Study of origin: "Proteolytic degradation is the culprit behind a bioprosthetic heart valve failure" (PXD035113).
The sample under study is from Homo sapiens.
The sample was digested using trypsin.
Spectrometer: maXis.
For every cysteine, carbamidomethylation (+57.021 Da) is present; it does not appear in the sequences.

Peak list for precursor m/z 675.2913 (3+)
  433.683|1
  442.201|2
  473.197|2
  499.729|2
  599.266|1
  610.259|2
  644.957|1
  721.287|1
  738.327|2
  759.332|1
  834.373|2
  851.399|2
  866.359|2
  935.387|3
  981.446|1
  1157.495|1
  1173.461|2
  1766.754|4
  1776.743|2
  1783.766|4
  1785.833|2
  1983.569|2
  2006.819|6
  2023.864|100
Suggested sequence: SLMGYWLM[Oxidation]AQCDTYTPA, 0.60
Peak annotations: 738.327 (b6) | 851.399 (b7) | 1173.461 (y10) | 2023.864 (precursor)